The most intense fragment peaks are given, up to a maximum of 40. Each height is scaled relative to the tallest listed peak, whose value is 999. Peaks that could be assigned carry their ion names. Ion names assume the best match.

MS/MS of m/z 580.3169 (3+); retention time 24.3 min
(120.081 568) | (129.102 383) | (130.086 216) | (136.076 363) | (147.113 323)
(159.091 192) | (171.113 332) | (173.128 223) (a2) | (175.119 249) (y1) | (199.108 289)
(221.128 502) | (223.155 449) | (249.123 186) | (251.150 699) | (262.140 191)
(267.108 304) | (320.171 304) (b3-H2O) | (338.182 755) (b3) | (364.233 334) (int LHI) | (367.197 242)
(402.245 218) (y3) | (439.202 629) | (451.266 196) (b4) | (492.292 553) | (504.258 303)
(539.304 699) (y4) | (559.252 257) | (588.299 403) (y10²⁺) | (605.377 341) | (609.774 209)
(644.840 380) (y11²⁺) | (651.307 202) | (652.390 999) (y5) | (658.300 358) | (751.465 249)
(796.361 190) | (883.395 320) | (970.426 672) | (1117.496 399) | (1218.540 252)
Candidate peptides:
* SLHILN(deam)GDHVIHVQR (confidence 0.85)
Monoisotopic mass: 1737.9275 Da; Precursor mass error: +0.8 ppm; Bond coverage: 7 of 14; From protein: Hemolectin (Hml, Q9U5D0)

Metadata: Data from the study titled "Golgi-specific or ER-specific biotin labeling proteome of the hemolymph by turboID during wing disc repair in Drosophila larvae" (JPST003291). Material from Drosophila melanogaster was analysed. Sample conditions: material: larval hemolymph; genotype: fat body Mgat2-V5-TurboID (Golgi-targeted); treatment: wing disc ablation. Proteins were cut into peptides with trypsin. Note that the data were acquired on Q Exactive with HCD fragmentation.